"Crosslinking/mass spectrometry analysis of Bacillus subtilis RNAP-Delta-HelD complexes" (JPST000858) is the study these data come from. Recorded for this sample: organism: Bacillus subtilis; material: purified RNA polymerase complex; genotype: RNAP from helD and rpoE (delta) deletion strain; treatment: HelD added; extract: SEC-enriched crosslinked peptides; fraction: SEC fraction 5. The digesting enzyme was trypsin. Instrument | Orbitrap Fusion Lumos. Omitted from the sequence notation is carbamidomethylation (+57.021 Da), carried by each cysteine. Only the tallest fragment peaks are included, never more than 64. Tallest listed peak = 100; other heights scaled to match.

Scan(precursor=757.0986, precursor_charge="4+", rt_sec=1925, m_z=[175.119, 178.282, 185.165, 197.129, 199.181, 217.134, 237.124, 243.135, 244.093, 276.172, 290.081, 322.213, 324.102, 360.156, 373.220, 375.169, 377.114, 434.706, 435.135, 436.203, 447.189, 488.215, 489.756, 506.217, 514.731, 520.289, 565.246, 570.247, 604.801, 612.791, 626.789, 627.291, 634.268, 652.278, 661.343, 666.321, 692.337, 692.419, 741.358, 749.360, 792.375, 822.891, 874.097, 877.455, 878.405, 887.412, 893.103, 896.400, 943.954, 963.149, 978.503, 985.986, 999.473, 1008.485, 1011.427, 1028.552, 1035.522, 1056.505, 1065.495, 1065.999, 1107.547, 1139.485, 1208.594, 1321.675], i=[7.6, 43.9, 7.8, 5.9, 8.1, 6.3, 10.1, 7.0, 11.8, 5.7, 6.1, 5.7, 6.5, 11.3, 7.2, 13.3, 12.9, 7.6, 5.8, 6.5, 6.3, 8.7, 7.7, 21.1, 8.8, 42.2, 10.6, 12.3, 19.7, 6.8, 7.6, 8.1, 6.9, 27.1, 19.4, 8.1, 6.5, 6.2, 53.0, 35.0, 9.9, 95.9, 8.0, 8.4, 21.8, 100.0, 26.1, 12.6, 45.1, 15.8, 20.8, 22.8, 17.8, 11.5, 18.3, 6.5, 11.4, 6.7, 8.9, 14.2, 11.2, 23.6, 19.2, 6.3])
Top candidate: FKCESPFDQLEYCLTETKGGDFPTR
Assignment confidence: 99%
Error: +0.6 ppm
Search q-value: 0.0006
Fragment annotation: 175.119 = y1; 243.135 = internal LE; 244.093 = internal DQ; 276.172 = b2; 290.081 = internal CE; 324.102 = internal YC; 360.156 = internal PFD; 373.220 = y3; 375.169 = b6 2+; 377.114 = internal CES; 436.203 = b3; 447.189 = internal SPFD; 488.215 = internal PFDQ; 489.756 = y9 2+; 506.217 = b8 2+; 520.289 = y4; 565.246 = b4; 570.247 = b9 2+; 604.801 = y11 2+; 626.789 = b10 2+; 627.291 = b10 2+ M+1; 634.268 = b5-H2O; 652.278 = b5; 661.343 = y12 2+; 692.337 = y6; 741.358 = y13 2+; 749.360 = y7; 822.891 = y14 2+; 877.455 = y8; 878.405 = y15-H2O 2+; 887.412 = y15 2+; 896.400 = b7; 943.954 = y16 2+; 978.503 = y9; 999.473 = y17-NH3 2+; 1011.427 = b8; 1065.495 = y18 2+; 1065.999 = y18 2+ M+1; 1107.547 = y10; 1139.485 = b9; 1208.594 = y11; 1321.675 = y12